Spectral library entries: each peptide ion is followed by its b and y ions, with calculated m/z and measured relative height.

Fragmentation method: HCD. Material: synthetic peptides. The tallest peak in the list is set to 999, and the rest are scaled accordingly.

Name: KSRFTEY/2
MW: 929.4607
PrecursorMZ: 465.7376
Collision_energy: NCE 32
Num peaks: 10
182.08 599 y1
310.68 30 b5 2+
358.17 20 y5 2+
372.24 40 b3
375.20 200 b6 2+
519.30 30 b4
620.35 100 b5
715.34 120 y5
749.39 350 b6
802.37 999 y6

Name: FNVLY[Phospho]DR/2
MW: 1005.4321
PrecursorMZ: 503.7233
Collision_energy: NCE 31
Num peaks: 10
175.12 140 y1
262.12 769 b2
290.15 60 y2
323.63 30 y4 2+
361.19 90 b3
373.17 30 y5 2+
533.18 679 y3
646.26 999 y4
745.33 819 y5
859.37 250 y6

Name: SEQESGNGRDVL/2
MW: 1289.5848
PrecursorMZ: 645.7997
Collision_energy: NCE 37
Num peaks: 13
132.10 70 y1
217.08 410 b2
345.14 190 b3
474.18 50 b4
502.30 40 y4
559.32 200 y5
673.36 130 y6
730.38 480 y7
817.42 999 y8
945.40 20 b9
946.46 679 y9
1060.43 70 b10
1074.52 260 y10

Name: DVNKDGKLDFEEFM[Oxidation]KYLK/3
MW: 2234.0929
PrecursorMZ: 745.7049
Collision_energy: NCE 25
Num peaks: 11
147.11 749 y1
215.10 500 b2
260.20 500 y2
493.25 500 b9 2+
625.81 749 y9 2+
832.42 250 y13 2+
889.94 999 y14 2+
953.98 500 y15 2+
974.50 250 y7
1011.01 500 y16 2+
1045.00 500 b17 2+

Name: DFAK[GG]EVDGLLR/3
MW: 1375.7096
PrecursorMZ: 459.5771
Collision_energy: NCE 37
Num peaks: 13
175.12 320 y1
263.10 270 b2
287.17 10 y5 2+
288.20 280 y2
334.14 50 b3
401.29 90 y3
458.31 999 y4
522.30 40 y8 2+
573.34 909 y5
576.28 10 b4
672.40 400 y6
705.32 20 b5
801.45 589 y7

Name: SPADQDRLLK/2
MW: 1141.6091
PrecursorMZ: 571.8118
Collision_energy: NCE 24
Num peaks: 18
147.11 709 y1
185.09 300 b2
256.13 230 b3
260.20 210 y2
371.16 589 b4
386.74 90 y6 2+
442.22 240 b8 2+
444.25 80 y7 2+
479.77 569 y8 2+
498.76 500 b9 2+
528.30 909 y9 2+
529.38 509 y4
614.24 480 b6
772.47 619 y6
883.43 350 b8
887.49 340 y7
958.53 390 y8
996.51 999 b9

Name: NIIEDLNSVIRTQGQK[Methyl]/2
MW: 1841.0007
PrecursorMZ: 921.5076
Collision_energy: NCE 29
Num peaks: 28
161.13 180 y1
228.13 719 b2
289.19 30 y2
341.22 310 b3
346.21 150 y3
470.26 40 b4
474.27 50 y4
575.31 160 y5
585.29 220 b5
629.37 999 y11 2+
686.88 320 y12 2+
698.37 60 b6
731.42 220 y6
751.40 200 y13 2+
807.94 779 y14 2+
844.50 200 y7
864.49 50 y15 2+
943.57 100 y8
1030.60 260 y9
1144.64 280 y10
1257.73 210 y11
1267.70 100 b11
1368.75 40 b12
1372.75 170 y12
1496.81 40 b13
1501.80 270 y13
1614.88 150 y14
1681.89 110 b15

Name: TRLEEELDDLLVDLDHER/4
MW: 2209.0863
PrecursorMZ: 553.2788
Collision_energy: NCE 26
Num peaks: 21
258.16 50 b2
371.24 40 b3
379.69 180 b6 2+
392.68 140 y6 2+
436.23 130 b7 2+
442.22 380 y7 2+
498.76 569 y8 2+
500.28 180 b4
551.26 50 b9 2+
555.30 300 y9 2+
612.81 430 y10 2+
629.33 300 b5
669.33 80 y5
670.33 999 y11 2+
726.87 270 y12 2+
758.37 839 b6
784.36 350 y6
871.45 70 b7
883.43 250 y7
996.51 50 y8
1101.51 90 b9